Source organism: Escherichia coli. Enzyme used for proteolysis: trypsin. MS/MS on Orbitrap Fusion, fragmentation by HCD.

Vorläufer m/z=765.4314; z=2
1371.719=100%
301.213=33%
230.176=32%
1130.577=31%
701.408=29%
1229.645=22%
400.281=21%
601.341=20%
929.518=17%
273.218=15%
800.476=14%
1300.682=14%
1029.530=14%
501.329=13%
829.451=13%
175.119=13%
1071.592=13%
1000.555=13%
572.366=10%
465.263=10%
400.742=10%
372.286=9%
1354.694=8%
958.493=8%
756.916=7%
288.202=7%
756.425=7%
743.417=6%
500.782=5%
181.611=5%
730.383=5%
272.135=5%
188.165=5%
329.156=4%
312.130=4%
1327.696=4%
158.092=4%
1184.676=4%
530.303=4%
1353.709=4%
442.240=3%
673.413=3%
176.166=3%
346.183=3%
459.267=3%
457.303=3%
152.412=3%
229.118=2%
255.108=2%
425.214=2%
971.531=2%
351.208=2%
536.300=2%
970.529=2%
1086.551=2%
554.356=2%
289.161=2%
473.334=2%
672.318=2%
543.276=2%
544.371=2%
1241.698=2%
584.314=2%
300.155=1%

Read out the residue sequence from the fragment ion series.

Since the precursor at m/z 765.4314 has charge 2+, its neutral mass is 1528.848 Da.

Stepping through the y ions from the C-terminus, beginning from water plus a proton (19.018):
y1 175.119: +156.101 = R
y2 289.161: +114.042 = N
y3 346.183: +57.022 = G
y4 459.267: +113.084 = L/I
y5 530.303: +71.036 = A
y6 601.341: +71.038 = A
y7 730.383: +129.042 = E
y8 829.451: +99.068 = V
y9 958.493: +129.042 = E
y10 1029.530: +71.037 = A
y11 1130.577: +101.047 = T
y12 1229.645: +99.068 = V
Gap between the last y ion and the whole peptide (MH+): 300.21 = A with the terminal +229.16

In the b series, reading runs from the N-terminus and begins at a proton (1.007):
b(n) 572.366: +571.359 = maybe R + W, after taking off the terminal +229.16; order not shown
b(n) 701.408: +129.042 = E
b(n) 800.476: +99.068 = V
b(n) 929.518: +129.042 = E
b(n) 1000.555: +71.037 = A
b(n) 1071.592: +71.037 = A
b(n) 1184.676: +113.084 = L/I
b(n) 1241.698: +57.022 = G
Beyond the last b ion, up to the whole peptide (MH+, less water): 270.15 = maybe N + R; order not shown

Peptide match [+229.1629]-AVTAEVEAALGNR; calc. mass 1528.841 Da. The masses do not tell L from I, so that choice is not read from the ladders.

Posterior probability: 0.99
Identified fragments: [(175.119, "y1"), (289.161, "y2"), (346.183, "y3"), (459.267, "y4"), (530.303, "y5"), (601.341, "y6"), (730.383, "y7"), (829.451, "y8"), (958.493, "y9"), (1029.530, "y10"), (1130.577, "y11"), (1229.645, "y12"), (572.366, "b4"), (701.408, "b5"), (800.476, "b6"), (929.518, "b7"), (1000.555, "b8"), (1071.592, "b9"), (1184.676, "b10"), (1241.698, "b11"), (158.092, "y1-NH3"), (272.135, "y2-NH3"), (329.156, "y3-NH3"), (442.240, "y4-NH3"), (584.314, "y6-NH3"), (554.356, "b4-H2O"), (756.425, "precursor-H2O²⁺"), (756.916, "precursor-NH3²⁺"), (229.118, "internal EV"), (300.155, "internal AEV")]